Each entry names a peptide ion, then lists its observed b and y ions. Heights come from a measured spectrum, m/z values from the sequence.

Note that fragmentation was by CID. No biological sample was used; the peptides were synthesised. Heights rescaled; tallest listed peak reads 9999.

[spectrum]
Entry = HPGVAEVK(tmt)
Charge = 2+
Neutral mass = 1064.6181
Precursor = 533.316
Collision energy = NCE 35
#	MZ	Abund	ion
1	235.1190	5000	b2
2	296.1479	200	b6^2+
3	376.2757	5200	y1
4	387.7498	200	y5^2+
5	391.2088	6601	b4
6	416.2605	200	y6^2+
7	462.2459	5200	b5
8	464.7869	9999	y7^2+
9	475.3441	800	y2
10	591.2885	200	b6
11	604.3867	1000	y3
12	675.4238	1300	y4
13	690.3569	300	b7
14	774.4922	500	y5
15	831.5137	6098	y6
16	928.5665	200	y7

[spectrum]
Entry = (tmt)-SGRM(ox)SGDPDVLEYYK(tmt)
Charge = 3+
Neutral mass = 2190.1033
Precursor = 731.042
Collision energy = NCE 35
#	MZ	Abund	ion
1	265.6660	100	b3^2+
2	317.2022	100	b1
3	376.2757	1200	y1
4	416.2261	200	y4^2+
5	468.7240	9999	b7^2+
6	472.7682	200	y5^2+
7	522.3024	100	y6^2+
8	539.3391	1100	y2
9	574.7638	2800	b9^2+
10	624.2980	900	b10^2+
11	628.3422	500	y8^2+
12	677.3602	300	b4
13	680.8400	2400	b11^2+
14	702.4024	1899	y3
15	714.3665	500	y10^2+
16	745.3613	1000	b12^2+
17	826.8930	1100	b13^2+
18	831.4450	1200	y4
19	908.4247	500	b14^2+
20	909.4507	200	y13^2+
21	936.4407	500	b7
22	944.5291	600	y5
23	1033.4934	100	b8
24	1043.5974	1500	y6
25	1255.6771	4899	y8

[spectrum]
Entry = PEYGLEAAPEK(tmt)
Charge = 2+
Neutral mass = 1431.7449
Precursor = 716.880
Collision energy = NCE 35
#	MZ	Abund	ion
1	227.1026	300	b2
2	376.2757	700	y1
3	390.1660	500	b3
4	447.1874	200	b4
5	505.3183	200	y2
6	560.2715	800	b5
7	602.3711	9999	y3
8	603.8320	4099	y9^2+
9	668.3533	200	y10^2+
10	673.4082	3501	y4
11	689.3141	1999	b6
12	744.4453	2500	y5
13	760.3512	1500	b7
14	831.3883	3999	b8
15	873.4879	1600	y6
16	986.5720	200	y7
17	1043.5934	500	y8
18	1057.4836	200	b10
19	1206.6567	200	y9